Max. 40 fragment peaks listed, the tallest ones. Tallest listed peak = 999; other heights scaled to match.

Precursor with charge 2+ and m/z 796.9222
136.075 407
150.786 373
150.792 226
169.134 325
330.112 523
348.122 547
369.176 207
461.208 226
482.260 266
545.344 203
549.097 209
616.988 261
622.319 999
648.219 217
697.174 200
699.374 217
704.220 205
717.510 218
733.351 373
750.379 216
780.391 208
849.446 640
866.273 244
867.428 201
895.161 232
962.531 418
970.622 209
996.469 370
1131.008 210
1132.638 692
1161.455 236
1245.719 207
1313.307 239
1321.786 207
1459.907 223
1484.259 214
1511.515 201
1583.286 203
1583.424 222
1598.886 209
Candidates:
- MSELGLLVQPSYQK - strong
Mods: none
Calculated mass: 1591.8280 Da
Precursor mass error: +1.2 ppm
Intensity explained: 44%
Backbone bonds with an ion: 6 of 13
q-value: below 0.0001
Protein match: TROVE domain-containing protein (CHLRE_17g726850v5, A0A2K3CQP7)
Species: Chlamydomonas reinhardtii
Residues the ladder does not order: M1-E3, G5-L6, P10-K14
Ion assignments: 622.319 -> y5; 1132.638 -> y10; 849.446 -> y7; 348.122 -> b3; 330.112 -> b3-H2O; 962.531 -> y8; 136.075 -> imm Y; 733.351 -> y6-NH3; 461.208 -> b4; 750.379 -> y6; 1245.719 -> y11

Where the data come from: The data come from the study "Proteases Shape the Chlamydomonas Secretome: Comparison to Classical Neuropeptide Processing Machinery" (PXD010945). The sample was sourced from Chlamydomonas reinhardtii. Conditions of this sample: material: soluble secretome of mating gametes; extract: SDS-PAGE gel slice, tryptic digest. The digesting enzyme was trypsin. MS instrument: Orbitrap Fusion.